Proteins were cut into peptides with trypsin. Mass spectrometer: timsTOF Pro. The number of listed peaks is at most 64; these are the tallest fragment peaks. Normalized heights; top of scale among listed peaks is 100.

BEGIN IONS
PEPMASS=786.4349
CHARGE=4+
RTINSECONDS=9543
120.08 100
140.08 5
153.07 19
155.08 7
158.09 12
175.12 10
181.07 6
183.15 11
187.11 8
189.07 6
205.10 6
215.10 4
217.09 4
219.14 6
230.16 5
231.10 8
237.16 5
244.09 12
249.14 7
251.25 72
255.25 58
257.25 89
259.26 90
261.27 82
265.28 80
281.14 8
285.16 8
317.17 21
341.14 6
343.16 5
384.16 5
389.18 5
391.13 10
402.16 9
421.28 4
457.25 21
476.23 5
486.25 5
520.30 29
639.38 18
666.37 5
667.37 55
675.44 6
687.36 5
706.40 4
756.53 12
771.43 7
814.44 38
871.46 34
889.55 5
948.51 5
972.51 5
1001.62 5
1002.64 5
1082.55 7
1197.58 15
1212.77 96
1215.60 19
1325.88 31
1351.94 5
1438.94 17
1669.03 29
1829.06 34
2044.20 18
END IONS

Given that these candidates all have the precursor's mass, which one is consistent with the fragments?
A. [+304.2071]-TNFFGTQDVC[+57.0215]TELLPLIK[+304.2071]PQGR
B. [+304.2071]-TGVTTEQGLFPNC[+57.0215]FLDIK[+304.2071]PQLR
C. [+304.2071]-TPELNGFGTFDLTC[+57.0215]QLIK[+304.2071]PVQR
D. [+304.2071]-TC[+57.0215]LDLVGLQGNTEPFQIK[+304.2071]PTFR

Select A ([+304.2071]-TNFFGTQDVC[+57.0215]TELLPLIK[+304.2071]PQGR). Counting the matched b and y ions gives 13 for A, 0 for B, 0 for C and 0 for D.

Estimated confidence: 99%
Peak annotations: immonium F = 120.08 | y8 = 1212.77 | b3 = 667.37 | b4 = 814.44 | y13 = 1829.06 | b5 = 871.46 | y12 = 1669.03 | b2 = 520.30 | y4 = 457.25 | b8 = 1215.60 | a3 = 639.38 | y10 = 1438.94 | b8-18 = 1197.58 | int PLIK[+304.2071] = 756.53 | int QD = 244.09 | y1-17 = 158.09 | int C[+57.0215]TE = 391.13 | int GTQD = 402.16 | int TE = 231.10 | b7-18 = 1082.55 | y5 = 889.55 | b6 = 972.51 | y6 = 1002.64 | int DV = 215.10